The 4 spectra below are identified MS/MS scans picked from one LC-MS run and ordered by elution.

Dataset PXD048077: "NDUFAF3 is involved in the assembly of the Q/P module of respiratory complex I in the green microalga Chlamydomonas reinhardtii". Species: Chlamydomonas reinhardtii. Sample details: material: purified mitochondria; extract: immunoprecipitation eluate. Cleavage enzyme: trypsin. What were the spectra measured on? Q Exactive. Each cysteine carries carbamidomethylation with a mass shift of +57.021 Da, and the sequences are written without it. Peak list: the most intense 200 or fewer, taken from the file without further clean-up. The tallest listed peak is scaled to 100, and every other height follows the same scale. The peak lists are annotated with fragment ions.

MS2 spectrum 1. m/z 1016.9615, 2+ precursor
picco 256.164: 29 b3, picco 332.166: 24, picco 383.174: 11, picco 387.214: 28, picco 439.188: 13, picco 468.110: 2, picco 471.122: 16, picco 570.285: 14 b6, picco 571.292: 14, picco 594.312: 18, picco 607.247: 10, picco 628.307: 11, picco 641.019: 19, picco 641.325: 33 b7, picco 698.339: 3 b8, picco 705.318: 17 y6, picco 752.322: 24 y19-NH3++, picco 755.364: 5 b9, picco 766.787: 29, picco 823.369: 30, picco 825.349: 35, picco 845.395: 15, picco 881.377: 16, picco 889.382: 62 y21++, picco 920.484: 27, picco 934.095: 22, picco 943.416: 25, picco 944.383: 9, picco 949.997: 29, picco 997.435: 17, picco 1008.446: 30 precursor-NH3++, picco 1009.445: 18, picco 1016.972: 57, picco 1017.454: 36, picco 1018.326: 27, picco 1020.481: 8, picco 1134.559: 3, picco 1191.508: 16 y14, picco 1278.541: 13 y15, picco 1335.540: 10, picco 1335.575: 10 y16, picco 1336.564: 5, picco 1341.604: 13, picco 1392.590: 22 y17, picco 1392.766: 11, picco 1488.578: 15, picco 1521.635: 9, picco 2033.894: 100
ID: AALEQGAGGSGGGGGGGSWSDAAR
Assignment confidence: 0.90
Modified residues: none
Calculated mass: 2031.8995 Da

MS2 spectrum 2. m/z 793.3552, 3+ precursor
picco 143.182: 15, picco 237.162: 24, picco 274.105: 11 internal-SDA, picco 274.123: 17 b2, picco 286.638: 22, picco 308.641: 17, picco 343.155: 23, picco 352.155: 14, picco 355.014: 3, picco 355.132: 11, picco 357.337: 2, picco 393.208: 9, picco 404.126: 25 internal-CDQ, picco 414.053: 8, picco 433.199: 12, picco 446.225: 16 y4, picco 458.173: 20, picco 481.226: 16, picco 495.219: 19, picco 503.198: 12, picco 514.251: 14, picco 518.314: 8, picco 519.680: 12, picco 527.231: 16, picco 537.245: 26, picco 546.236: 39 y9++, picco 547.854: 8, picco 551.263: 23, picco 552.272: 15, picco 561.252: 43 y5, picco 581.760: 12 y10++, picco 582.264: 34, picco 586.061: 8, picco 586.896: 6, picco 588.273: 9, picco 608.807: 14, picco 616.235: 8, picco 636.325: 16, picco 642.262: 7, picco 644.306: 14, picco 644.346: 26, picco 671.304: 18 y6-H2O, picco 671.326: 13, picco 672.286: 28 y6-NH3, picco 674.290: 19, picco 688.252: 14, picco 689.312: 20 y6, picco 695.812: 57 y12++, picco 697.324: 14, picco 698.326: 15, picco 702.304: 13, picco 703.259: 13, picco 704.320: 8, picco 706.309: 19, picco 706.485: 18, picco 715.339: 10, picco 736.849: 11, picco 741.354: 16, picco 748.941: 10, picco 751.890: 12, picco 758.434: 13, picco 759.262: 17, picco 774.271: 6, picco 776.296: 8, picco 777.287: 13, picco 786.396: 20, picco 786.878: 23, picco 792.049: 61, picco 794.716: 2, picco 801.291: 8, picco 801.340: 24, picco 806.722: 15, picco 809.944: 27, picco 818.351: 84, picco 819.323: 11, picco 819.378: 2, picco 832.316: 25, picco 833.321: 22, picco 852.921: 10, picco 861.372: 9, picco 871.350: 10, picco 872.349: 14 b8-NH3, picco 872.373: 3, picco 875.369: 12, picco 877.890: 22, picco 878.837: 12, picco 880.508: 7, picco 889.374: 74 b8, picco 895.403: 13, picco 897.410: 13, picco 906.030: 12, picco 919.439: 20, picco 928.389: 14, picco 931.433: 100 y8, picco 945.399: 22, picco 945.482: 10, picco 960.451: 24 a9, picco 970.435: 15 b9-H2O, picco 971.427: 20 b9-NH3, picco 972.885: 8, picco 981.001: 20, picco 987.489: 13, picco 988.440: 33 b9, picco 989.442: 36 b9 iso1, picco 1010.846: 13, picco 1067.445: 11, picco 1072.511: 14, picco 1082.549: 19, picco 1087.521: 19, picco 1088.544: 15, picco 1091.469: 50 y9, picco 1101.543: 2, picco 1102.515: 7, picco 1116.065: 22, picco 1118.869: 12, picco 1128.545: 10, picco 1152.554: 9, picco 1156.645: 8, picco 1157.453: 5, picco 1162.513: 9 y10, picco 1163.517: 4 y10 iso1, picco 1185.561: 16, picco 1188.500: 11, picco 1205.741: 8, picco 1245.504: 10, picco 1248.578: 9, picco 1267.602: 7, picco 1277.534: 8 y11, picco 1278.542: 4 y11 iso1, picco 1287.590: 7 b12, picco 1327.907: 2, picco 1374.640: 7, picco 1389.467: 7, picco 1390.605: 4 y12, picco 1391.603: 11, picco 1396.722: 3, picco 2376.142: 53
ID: ICDQVSDAVLDACLEQDPDSK
Assignment confidence: 0.99
Modified residues: only the fixed ones
Calculated mass: 2377.0414 Da

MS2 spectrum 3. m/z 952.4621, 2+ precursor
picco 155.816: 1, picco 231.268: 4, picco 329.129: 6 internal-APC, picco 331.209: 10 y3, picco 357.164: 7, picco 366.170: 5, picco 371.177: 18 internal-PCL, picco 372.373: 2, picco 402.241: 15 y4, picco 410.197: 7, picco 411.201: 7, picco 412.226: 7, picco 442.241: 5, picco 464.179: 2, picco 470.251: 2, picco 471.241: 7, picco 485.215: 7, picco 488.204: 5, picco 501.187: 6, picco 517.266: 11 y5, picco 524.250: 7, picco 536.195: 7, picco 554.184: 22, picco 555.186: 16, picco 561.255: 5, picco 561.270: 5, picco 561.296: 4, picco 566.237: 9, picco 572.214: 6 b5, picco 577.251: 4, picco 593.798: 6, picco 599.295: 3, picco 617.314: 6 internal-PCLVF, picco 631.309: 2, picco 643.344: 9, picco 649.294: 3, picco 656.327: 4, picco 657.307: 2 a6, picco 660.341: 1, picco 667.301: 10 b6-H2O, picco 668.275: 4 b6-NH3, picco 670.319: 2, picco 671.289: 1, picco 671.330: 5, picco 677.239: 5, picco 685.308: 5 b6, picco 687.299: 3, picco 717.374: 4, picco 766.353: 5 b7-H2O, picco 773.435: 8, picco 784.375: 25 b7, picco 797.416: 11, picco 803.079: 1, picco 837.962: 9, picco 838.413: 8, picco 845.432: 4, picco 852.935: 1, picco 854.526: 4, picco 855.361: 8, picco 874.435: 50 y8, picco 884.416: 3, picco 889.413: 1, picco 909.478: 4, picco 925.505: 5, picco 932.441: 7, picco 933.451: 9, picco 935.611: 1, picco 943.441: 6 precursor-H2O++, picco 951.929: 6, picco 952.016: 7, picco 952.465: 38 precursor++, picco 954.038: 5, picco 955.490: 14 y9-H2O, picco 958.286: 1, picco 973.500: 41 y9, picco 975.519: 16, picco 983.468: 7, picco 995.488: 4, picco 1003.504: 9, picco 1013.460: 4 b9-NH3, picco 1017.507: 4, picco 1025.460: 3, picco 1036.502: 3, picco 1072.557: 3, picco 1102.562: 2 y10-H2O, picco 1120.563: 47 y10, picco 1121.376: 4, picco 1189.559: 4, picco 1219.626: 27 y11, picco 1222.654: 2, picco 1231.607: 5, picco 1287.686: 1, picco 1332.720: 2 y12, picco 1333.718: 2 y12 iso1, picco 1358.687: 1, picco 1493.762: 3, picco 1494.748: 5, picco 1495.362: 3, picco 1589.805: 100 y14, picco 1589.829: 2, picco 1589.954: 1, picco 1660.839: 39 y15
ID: ENAPCLVFVDEIDAVGR
Assignment confidence: 0.98
Modified residues: only the fixed ones
Calculated mass: 1902.9146 Da

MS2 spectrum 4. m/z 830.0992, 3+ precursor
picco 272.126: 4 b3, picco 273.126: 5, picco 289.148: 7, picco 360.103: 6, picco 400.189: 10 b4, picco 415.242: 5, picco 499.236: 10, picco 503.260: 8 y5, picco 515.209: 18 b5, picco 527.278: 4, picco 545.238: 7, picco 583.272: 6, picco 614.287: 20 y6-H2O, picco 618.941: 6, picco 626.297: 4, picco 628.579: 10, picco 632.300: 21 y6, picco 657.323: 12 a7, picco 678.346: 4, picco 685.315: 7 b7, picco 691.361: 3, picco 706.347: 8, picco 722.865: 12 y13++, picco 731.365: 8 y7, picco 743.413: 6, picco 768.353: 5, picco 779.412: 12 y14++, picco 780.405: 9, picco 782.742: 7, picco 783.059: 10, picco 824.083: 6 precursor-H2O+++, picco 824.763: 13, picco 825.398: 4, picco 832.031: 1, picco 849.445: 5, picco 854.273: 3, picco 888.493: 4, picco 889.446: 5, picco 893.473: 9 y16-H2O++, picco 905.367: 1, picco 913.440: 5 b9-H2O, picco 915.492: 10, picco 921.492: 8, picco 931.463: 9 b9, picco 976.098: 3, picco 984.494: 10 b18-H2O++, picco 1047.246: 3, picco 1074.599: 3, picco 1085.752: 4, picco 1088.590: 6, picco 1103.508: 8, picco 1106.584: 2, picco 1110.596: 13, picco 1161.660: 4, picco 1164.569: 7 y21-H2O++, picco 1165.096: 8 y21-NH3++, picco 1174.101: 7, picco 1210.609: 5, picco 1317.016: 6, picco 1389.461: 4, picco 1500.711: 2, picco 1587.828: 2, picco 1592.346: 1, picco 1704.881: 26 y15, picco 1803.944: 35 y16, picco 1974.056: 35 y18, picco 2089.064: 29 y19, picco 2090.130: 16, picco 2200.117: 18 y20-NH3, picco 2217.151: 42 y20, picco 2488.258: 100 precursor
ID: AAEQDGIVFIDEIDKIVEPSSGR
Assignment confidence: 0.90
Modified residues: none
Calculated mass: 2487.2493 Da